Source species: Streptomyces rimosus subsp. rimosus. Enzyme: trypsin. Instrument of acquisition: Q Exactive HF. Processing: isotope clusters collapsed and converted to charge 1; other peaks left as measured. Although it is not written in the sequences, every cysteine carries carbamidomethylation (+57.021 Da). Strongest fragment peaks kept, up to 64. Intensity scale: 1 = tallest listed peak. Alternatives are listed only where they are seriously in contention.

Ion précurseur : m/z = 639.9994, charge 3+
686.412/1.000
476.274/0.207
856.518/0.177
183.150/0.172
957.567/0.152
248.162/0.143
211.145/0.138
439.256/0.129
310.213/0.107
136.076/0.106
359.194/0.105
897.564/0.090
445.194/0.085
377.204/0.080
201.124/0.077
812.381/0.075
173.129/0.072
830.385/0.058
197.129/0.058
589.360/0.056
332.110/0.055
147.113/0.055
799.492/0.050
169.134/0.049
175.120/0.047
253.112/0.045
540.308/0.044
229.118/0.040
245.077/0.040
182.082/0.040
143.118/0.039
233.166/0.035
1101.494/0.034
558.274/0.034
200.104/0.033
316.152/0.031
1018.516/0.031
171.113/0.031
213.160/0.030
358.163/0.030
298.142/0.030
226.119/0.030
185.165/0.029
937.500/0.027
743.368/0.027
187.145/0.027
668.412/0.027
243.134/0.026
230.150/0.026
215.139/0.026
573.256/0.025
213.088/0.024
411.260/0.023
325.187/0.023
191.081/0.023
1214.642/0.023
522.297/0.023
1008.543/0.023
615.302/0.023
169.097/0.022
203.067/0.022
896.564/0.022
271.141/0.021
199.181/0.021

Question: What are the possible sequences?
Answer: LSDELGAGSMTGLPIVETK 99%

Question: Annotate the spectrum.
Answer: int(LG-28) at 143.118 | y1 at 147.113 | int(LG) at 171.113 | a2 at 173.129 | int(LP-28) at 183.150 | int(IV-28) at 185.165 | b2 at 201.124 | int(SD) at 203.067 | int(LP) at 211.145 | int(IV) at 213.160 | int(EL-28) at 215.139 | int(VE) at 229.118 | y2-18 at 230.150 | int(EL) at 243.134 | int(DE) at 245.077 | y2 at 248.162 | b3-18 at 298.142 | int(PIV) at 310.213 | b3 at 316.152 | int(SDE) at 332.110 | int(DEL) at 358.163 | y3-18 at 359.194 | y3 at 377.204 | int(PIVE) at 439.256 | b4 at 445.194 | y4 at 476.274 | int(PIVET) at 540.308 | b5 at 558.274 | y5 at 589.360 | b6 at 615.302 | y6 at 686.412 | y7 at 799.492 | b9-18 at 812.381 | b9 at 830.385 | y8 at 856.518 | y9 at 957.567 | b12-18 at 1101.494 | y12-18 at 1214.642

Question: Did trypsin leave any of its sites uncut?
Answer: The peptide contains none.

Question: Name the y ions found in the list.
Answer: y1, y2, y3, y4, y5, y6, y7, y8 and y9.

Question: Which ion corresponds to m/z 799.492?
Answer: The ion observed at m/z 799.492 is y7. It represents the last 7 residues (LPIVETK), charge 1+.

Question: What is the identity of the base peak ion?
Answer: The ion at m/z 686.412 is y6, corresponding to the last 6 residues (PIVETK), charge 1+.